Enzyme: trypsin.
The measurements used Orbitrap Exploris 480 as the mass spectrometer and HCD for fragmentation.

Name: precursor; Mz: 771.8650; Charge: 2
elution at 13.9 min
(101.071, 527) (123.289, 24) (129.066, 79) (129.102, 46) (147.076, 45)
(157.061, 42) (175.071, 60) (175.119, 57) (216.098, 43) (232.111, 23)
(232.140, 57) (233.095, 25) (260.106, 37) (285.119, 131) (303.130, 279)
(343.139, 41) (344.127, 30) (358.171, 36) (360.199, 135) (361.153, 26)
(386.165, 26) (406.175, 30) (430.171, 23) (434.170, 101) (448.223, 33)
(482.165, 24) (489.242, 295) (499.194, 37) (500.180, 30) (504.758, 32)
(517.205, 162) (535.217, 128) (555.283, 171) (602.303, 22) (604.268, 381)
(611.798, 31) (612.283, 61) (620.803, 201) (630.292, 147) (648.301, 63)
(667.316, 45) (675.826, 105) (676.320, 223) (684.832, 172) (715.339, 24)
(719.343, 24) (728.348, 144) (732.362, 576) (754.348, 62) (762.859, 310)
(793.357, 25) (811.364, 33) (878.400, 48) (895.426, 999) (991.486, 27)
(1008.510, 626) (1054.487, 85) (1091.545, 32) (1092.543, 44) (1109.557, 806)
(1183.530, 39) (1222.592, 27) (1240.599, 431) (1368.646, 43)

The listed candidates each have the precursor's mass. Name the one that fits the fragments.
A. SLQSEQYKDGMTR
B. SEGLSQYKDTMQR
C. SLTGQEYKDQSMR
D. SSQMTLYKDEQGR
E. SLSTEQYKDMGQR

D; SSQMTLYKDEQGR.

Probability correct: 99%
Identified fragments:
- 895.43: y7
- 1109.56: y9
- 1008.51: y8
- 732.36: y6
- 101.07: immonium Q
- 1240.60: y10
- 604.27: y5
- 762.86: p-H2O(2+)
- 489.24: y4
- 303.13: b3
- 676.32: y11-NH3(2+)
- 620.80: y10(2+)
- 684.83: y11(2+)
- 555.28: y9(2+)
- 517.21: b5-H2O
- 630.29: b6-H2O
- 728.35: y12(2+)
- 360.20: y3
- 285.12: b3-H2O
- 535.22: b5
- 675.83: y11-H2O(2+)
- 434.17: b4
- 1054.49: b9
- 648.30: b6
- 612.28: y10-NH3(2+)
- 175.07: b2
- 232.14: y2
- 175.12: y1
- 878.40: y7-NH3
- 147.08: a2
- 216.10: internal SQ
- 1368.65: y11
- 157.06: b2-H2O
- 1183.53: b10
- 260.11: internal QM
- 358.17: y6-NH3(2+)
- 811.36: b7
- 504.76: y8(2+)
- 1091.55: y9-H2O
- 611.80: y10-H2O(2+)
- 406.18: a4
- 1222.59: y10-H2O
- 991.49: y8-NH3
- 361.15: internal QMT
- 233.10: internal MT
- 793.36: b7-H2O
- 715.34: y6-NH3
- 719.34: y12-H2O(2+)
- 232.11: internal QM-CO